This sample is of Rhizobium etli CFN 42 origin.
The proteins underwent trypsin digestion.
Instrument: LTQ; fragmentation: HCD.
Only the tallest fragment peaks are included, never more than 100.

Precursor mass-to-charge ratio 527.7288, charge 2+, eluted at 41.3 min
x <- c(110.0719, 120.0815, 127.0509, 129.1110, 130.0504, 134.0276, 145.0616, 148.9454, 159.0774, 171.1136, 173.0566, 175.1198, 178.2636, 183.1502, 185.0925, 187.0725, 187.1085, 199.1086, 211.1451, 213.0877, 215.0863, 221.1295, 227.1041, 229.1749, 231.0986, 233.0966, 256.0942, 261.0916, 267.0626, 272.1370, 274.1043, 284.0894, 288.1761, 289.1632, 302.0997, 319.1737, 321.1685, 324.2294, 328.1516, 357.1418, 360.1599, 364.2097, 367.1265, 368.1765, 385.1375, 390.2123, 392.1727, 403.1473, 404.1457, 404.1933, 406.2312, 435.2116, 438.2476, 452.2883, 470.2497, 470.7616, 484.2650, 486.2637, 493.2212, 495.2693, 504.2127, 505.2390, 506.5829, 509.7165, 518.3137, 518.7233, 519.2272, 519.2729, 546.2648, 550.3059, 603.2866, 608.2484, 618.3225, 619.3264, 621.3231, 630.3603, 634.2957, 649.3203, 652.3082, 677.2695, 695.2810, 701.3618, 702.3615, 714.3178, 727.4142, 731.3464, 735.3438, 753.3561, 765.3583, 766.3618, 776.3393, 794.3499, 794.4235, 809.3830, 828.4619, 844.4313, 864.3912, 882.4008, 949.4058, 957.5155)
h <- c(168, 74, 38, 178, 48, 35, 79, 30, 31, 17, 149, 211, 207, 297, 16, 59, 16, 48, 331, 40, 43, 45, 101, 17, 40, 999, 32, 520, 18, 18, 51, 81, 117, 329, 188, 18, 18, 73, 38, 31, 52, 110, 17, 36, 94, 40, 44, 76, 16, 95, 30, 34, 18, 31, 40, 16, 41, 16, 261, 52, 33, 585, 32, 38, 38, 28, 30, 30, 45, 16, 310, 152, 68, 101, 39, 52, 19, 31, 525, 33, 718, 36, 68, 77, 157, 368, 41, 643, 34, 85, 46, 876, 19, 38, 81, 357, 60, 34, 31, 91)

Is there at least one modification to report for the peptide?
Yep: deamidation on N1.

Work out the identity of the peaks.
m/z 175.1198: y1
m/z 289.1632: y2
m/z 404.1933: y3
m/z 505.2390: y4
m/z 652.3082: y5
m/z 753.3561: y6
m/z 882.4008: y7
m/z 173.0566: b2
m/z 302.0997: b3
m/z 403.1473: b4
m/z 272.1370: y2-NH3
m/z 634.2957: y5-H2O
m/z 735.3438: y6-H2O
m/z 368.1765: y6-H2O++
m/z 864.3912: y7-H2O
m/z 284.0894: b3-H2O
m/z 385.1375: b4-H2O
m/z 145.0616: a2
m/z 274.1043: a3
m/z 518.7233: p-H2O++
m/z 120.0815: imm(F)
m/z 519.2272: p-H2O++ M+1

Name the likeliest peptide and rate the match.
N[Deamidated]GETFTDNR
Conf.: confident

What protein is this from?
Redox protein (RHE_CH02096, Q2K8F6), residues 13 to 21.